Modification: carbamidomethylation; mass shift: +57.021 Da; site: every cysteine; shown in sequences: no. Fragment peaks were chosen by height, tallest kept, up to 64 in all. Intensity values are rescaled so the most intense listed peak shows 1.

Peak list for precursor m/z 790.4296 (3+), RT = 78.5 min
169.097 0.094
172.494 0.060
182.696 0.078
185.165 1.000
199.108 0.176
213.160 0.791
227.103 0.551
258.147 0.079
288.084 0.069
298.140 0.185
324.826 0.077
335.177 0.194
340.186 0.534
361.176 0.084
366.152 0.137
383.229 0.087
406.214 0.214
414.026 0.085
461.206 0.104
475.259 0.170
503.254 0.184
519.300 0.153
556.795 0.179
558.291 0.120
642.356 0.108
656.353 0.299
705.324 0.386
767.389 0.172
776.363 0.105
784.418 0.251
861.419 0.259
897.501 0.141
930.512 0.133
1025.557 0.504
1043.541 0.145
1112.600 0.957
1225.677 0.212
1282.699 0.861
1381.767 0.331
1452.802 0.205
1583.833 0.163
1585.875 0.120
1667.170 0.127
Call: VIAPELYMAVGISGAIQHLAGMK
Estimated confidence: 99%
Modifications: none | Mass error: +1.0 ppm | Explained intensity: 82% | Cleavages seen: 16 of 22 | Protein's organism: Gibberella zeae | Measured neutral mass: 2368.267 Da
Peak annotations: y3 335.177, y4 406.214, y5 519.300, y6 656.353, y7 784.418, y8 897.501, y10 1025.557, y11 1112.600, y11(2+) 556.795, y12 1225.677, y13 1282.699, y14 1381.767, y15 1452.802, y16 1583.833, y18(2+) 930.512, y20(2+) 1043.541, b2 213.160, b16 1585.875, y7-17 767.389, a2 185.165, internal-AP 169.097, internal-PE-28 199.108, internal-PE 227.103, internal-GIS 258.147, internal-APE 298.140, internal-PEL 340.186, internal-YMA 366.152, internal-PELY 503.254

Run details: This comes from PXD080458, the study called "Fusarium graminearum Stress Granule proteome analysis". Sample source (organism): Fusarium graminearum. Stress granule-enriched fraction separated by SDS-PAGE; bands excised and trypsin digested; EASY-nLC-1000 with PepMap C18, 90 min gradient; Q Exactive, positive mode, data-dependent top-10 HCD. The sample: extract: stress granule-enriched fraction. Digested with trypsin. Acquisition instrument: Q Exactive.